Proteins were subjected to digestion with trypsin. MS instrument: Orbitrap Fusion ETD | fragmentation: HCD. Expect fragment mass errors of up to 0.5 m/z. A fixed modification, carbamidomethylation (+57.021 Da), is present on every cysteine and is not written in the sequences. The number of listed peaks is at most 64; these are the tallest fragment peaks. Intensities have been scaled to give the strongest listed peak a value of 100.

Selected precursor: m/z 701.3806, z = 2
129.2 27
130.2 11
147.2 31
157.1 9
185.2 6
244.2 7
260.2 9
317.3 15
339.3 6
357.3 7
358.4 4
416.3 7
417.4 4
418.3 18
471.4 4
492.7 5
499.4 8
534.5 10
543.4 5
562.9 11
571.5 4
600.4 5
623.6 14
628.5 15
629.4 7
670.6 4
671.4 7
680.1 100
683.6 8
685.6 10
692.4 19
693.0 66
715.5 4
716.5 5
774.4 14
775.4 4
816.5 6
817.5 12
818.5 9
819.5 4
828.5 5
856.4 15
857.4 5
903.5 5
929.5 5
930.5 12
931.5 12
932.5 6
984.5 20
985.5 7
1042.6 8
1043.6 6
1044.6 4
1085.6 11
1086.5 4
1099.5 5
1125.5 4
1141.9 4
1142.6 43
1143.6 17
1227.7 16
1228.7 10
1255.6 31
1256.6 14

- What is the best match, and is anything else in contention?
  [Carbamyl]-ISVREPMQTGIK
Posterior probability: 85%

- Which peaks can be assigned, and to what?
  129.2 [a1 or y1-H2O], 147.2 [y1], 157.1 [b1], 244.2 [b2], 260.2 [y2], 317.3 [y3], 339.3 [y6 2+], 418.3 [y4], 471.4 [a4], 492.7 [b8 2+], 499.4 [b4], 600.4 [a5], 623.6 [y11 2+], 628.5 [b5], 629.4 [b5 M+1], 692.4 [precursor-H2O 2+], 774.4 [y7], 775.4 [y7 M+1], 828.5 [a7], 856.4 [b7], 857.4 [b7 M+1], 903.5 [y8], 984.5 [b8], 985.5 [b8 M+1], 1042.6 [y9-NH3], 1043.6 [y9-NH3 M+1], 1085.6 [b9], 1086.5 [b9 M+1], 1125.5 [b10-NH3], 1142.6 [b10], 1143.6 [b10 M+1], 1227.7 [y11-H2O or a11], 1255.6 [b11], 1256.6 [b11 M+1]

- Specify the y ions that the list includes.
  y1, y2, y3, y4, y6, y7, y8 and y11.